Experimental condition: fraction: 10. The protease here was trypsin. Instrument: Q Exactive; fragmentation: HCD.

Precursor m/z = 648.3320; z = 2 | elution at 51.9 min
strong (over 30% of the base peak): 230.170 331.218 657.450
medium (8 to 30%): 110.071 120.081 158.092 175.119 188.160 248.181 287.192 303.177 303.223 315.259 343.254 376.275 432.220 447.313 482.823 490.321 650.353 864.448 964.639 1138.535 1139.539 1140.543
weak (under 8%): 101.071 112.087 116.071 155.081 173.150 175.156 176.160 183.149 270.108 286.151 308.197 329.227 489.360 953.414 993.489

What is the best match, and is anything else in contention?
(+229.16)-LFC(+57.02)VDEQR, probability 0.99

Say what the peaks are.
101.071,immonium Q
112.087,immonium R-NH3
120.081,immonium F
158.092,y1-NH3
175.119,y1
230.170,whole tag
286.151,y2-NH3
303.177,y2
315.259,a1
343.254,b1
432.220,y3
490.321,b2
650.353,b3
864.448,b5
953.414,y7
993.489,b6

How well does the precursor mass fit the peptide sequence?
The calculated m/z is 648.3344, so the error is -3.7 ppm.

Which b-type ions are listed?
b1, b2, b3, b5 and b6.